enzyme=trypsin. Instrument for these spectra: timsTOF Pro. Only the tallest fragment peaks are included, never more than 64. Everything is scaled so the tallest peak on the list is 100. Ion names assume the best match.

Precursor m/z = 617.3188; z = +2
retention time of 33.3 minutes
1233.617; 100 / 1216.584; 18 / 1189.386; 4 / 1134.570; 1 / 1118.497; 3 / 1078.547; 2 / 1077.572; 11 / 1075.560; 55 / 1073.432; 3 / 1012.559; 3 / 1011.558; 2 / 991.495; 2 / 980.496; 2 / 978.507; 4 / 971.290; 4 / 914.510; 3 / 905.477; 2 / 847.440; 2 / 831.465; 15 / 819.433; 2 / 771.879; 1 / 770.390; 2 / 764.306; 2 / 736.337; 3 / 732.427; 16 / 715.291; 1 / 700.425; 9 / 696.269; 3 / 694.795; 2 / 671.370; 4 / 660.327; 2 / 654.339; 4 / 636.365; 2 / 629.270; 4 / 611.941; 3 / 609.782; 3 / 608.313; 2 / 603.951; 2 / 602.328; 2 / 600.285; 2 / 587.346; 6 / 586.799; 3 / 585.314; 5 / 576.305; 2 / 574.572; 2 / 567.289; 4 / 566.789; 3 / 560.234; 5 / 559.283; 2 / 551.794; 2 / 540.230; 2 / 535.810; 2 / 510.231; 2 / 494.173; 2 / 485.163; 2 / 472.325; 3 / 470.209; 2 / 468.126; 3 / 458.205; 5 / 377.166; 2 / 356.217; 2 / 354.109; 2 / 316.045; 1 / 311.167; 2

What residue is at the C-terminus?
R (arginine).

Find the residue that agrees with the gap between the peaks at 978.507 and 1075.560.
The gap is 97.053, which matches proline (P), residue mass 97.053.

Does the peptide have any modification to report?
Yes, the peptide carries oxidation on M4.

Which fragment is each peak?
ion	m/z
y4	472.325
y5	587.346
y6	700.425
y7	831.465
y8	978.507
y9	1075.560
y10++	566.789
y8-CH4SO	914.510
y9-CH4SO	1011.558
b6-H2O	629.270
precursor-CH4SO++	585.314
precursor-H2O++	608.313
precursor	1233.617
y9-CH4SO isotope	1012.559

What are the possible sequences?
TGPM(ox)MLDALIR
Probability: 0.98

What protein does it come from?
Succinate dehydrogenase [ubiquinone] iron-sulfur subunit, mitochondrial (PDIGIT_LOCUS14779, A0A9W4USW5), residues 105 to 115.

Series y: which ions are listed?
y4, y5, y6, y7, y8, y9 and y10.

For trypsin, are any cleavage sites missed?
Count: 0.